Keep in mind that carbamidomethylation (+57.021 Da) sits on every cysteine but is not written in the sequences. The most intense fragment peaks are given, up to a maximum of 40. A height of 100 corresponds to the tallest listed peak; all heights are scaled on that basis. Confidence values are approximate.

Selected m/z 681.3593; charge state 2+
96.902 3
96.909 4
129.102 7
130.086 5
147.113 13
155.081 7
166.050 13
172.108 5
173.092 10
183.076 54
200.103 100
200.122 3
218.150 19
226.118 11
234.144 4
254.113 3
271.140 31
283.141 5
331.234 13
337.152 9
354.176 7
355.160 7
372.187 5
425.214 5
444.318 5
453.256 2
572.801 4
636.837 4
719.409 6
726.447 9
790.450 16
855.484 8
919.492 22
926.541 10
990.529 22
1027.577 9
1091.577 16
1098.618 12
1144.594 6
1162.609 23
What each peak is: 147.113 is y1+, 218.150 is y2+, 331.234 is y3+, 444.318 is y4+, 719.409 is y6+, 790.450 is y7+, 919.492 is y8+, 990.529 is y9+, 1091.577 is y10+, 1162.609 is y11+, 200.103 is b2+, 271.140 is b3+, 372.187 is b4+, 129.102 is y1-H2O+, 130.086 is y1-NH3+, 726.447 is y7-CH4SO+, 1027.577 is y10-CH4SO+, 1098.618 is y11-CH4SO+, 1144.594 is y11-H2O+, 572.801 is y11-H2O++, 636.837 is y12-H2O++, 183.076 is b2-NH3+, 254.113 is b3-NH3+, 354.176 is b4-H2O+, 355.160 is b4-NH3+, 425.214 is b5-H2O+, 172.108 is a2+, 155.081 is internal AT-H2O, 173.092 is internal AT
Matches:
- AQATAEAM[Oxidation]QILAK [0.99]
Mods: oxidation on M8
Chemical formula: C57H100N16O20S
Theoretical neutral mass: 1360.7021 Da
Error: +1.5 ppm
Explained intensity: 86%
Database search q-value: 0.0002
Neutral mass: 1360.704 Da

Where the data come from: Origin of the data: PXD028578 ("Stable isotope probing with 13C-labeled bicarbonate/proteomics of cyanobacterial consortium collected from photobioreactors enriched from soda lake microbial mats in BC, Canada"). The sample analysed here came from Phormidium sp. OSCR. Experimental condition: material: cell pellet; treatment: 13C-bicarbonate (2% 13C); setting: stirred photobioreactor, 16:8 h light:dark. The digestion used trypsin. Spectra were acquired by HCD fragmentation; the instrument was Q Exactive.